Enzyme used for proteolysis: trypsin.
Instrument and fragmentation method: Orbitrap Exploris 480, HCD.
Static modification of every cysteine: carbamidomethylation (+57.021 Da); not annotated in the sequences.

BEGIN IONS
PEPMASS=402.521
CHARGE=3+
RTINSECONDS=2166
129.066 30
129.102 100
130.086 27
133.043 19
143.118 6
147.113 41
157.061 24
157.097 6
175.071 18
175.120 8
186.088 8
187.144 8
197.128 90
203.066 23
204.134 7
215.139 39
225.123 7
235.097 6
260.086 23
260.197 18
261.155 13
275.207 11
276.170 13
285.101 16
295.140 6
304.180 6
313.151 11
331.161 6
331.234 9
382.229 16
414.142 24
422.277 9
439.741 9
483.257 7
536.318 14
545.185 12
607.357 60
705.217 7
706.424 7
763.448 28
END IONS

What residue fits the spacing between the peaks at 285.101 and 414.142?
That is a gap of 129.041, so it matches glutamate (E) (residue mass 129.043).

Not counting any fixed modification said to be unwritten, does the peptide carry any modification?
Yep: oxidation on M1.

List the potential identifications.
1) M[Oxidation]HEMCVAALK - 99%

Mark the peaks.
{"y1-H2O": 129.102, "y1-NH3": 130.086, "imm(C(cam))": 133.043, "y1": 147.113, "y2": 260.197, "b2": 285.101, "y3": 331.234, "b3": 414.142, "b4": 545.185, "b5": 705.217}

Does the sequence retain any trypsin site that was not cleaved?
None were missed.

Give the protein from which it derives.
4-hydroxy-tetrahydrodipicolinate synthase (dapA, Q1LPH2), residues 216 to 225.